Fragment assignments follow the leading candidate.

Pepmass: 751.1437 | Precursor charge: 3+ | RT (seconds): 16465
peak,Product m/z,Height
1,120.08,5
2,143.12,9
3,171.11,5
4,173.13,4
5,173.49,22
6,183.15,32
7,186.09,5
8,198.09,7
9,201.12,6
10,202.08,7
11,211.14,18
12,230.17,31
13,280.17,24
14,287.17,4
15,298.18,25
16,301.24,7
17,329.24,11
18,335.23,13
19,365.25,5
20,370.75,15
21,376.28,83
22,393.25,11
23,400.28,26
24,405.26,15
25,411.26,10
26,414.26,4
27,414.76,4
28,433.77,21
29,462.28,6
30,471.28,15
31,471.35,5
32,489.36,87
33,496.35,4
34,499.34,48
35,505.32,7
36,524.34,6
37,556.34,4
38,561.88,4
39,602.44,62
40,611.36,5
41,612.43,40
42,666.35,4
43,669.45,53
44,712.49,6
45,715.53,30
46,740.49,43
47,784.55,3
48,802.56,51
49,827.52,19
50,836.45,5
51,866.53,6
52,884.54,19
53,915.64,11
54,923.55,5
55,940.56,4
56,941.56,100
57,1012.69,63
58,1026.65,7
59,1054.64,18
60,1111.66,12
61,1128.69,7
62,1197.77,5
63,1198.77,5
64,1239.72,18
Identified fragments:
- internal-AV-CO, 143.12
- internal-AV, 171.11
- internal-LS-CO, 173.13
- internal-PL-CO, 183.15
- internal-GQ, 186.09
- internal-LS, 201.12
- internal-SGG, 202.08
- internal-PL, 211.14
- cleaved tag, 230.17
- internal-PLS-H2O, 280.17
- internal-PLS, 298.18
- a1, 301.24
- b1, 329.24
- y1, 376.28
- b2, 400.28
- internal-PLSL, 411.26
- a3, 471.35
- y2, 489.36
- b3, 499.34
- internal-PLSLL, 524.34
- y8-H2O++, 561.88
- y3, 602.44
- b4, 612.43
- b5, 669.45
- a6, 712.49
- y4, 715.53
- b6, 740.49
- y5-H2O, 784.55
- y5, 802.56
- b7, 827.52
- b8-H2O, 866.53
- b8, 884.54
- y6, 915.64
- b9-H2O, 923.55
- b9, 941.56
- y7, 1012.69
- a10, 1026.65
- b10, 1054.64
- b11, 1111.66
- y9, 1197.77
- y9 M+1, 1198.77
- b12, 1239.72
Possible sequences:
- [TMT6plex]-VAVLGASGGIGQPLSLLLK[TMT6plex]	confident
PTMs: a TMT 6/10/11-plex tag on the N-terminus and a TMT 6/10/11-plex tag on K19; Elemental formula: C98[13C]8H185N23[15N]2O27; Monoisotopic mass: 2250.4081 Da; Precursor mass error: +0.5 ppm; Intensity explained: 85%; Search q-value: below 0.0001

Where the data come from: Source species: Sus scrofa domesticus. Conditions of this sample: strain: Large White; material: myocardial tissue. The protease used was trypsin. Instrument: Orbitrap Fusion, HCD.